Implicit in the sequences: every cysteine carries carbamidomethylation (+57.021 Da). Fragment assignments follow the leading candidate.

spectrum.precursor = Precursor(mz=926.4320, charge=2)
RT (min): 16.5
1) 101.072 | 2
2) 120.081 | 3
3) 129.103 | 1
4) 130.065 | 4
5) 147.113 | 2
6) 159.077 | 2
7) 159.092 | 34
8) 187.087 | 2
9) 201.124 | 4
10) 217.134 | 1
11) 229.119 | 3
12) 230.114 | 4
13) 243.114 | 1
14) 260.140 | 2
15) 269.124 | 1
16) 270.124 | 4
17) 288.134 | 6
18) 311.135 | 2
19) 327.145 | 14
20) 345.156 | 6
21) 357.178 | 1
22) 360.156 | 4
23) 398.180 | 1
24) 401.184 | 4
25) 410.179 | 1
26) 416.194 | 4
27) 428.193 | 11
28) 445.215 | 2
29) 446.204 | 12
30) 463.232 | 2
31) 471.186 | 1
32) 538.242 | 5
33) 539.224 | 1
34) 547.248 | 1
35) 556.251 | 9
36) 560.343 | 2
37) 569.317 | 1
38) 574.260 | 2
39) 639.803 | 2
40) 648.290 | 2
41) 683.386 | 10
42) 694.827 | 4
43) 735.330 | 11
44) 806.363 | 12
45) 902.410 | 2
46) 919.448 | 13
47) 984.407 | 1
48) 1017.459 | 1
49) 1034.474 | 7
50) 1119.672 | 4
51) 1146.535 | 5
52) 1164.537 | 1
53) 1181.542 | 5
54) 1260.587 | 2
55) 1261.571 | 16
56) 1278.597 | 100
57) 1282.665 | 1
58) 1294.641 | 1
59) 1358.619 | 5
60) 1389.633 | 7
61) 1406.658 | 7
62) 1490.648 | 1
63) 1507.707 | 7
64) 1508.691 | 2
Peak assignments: 547.248: y4; 648.290: y5 +T; 735.330: y6 +S; 806.363: y7 +A; 919.448: y8 +L; 1034.474: y9 +D; 1181.542: y10 +F; 1278.597: y11 +P; 639.803: y11++; 1406.658: y12 +Q; 1507.707: y13 +T; 159.077: b2 +GT; 345.156: b3 +W; 446.204: b4 +T; 574.260: b5 +Q; 1017.459: y9-NH3; 1260.587: y11-H2O; 1261.571: y11-NH3; 1389.633: y12-NH3; 694.827: y12-H2O++; 327.145: b3-H2O; 428.193: b4-H2O; 556.251: b5-H2O; 201.124: int DL-CO; 229.119: int DL; 230.114: int TQ; 260.140: int TW-CO; 270.124: int TW-H2O; 288.134: int TW; 360.156: int PFD; 398.180: int WTQ-H2O; 416.194: int WTQ; 101.072: immonium Q; 120.081: immonium F; 159.092: immonium W
Leading candidate: GTWTQPFDLASTREEN
Chance of being right: 0.99
Calculated mass: 1850.8435 Da | Share of listed intensity explained: 82% | Bonds covered: 11 of 15 | Protein match: Corticosteroid-binding globulin (SERPINA6, P08185) | Residues: 205-220 | Taxon: Homo sapiens | Order not fixed by the main ion series: G1-T2, R13-N16

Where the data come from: In terms of species, the sample is from Homo sapiens. Sample details: material: serum. Acquired with HCD fragmentation.